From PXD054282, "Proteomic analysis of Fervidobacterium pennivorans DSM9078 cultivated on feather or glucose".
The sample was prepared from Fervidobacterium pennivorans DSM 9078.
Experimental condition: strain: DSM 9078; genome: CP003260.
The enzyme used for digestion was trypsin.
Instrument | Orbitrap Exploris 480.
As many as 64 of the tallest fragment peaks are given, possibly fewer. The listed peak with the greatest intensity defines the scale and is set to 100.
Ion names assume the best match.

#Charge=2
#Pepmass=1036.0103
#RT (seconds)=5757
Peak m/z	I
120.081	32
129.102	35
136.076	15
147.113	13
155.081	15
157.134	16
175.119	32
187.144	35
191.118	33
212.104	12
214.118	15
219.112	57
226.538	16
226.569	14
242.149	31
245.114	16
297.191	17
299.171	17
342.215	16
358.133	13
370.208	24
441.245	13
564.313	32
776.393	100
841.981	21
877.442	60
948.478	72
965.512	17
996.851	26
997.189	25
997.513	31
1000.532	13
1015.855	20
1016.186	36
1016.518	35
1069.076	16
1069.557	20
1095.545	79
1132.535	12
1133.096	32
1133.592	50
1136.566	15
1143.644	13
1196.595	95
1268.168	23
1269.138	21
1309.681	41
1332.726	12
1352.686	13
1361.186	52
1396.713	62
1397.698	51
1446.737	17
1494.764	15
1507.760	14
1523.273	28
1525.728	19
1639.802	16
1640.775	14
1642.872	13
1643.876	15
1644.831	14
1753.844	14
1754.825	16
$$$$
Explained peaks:
120.081,imm(F)
175.119,y1
191.118,a2
214.118,int(VN)
219.112,b2
358.133,int(NDQ)
564.313,y4
776.393,y6
877.442,y7
948.478,y8
1095.545,y9
1196.595,y10
1309.681,y11
1396.713,y12
1639.802,y14
1753.844,y15
Proposed peptide: AFVNDQSLTFATPDEIFR
P(correct): 99%
Modified residues: none | Elemental formula: C94H139N23O30 | Precursor error: +0.1 ppm | Matched intensity: 42% | Cleavages seen: 12 of 17 | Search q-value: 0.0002 | Organism: Fervidobacterium pennivorans | Order not shown by the fragments: A1-F2, D5-Q6, P13-D14, E15-F17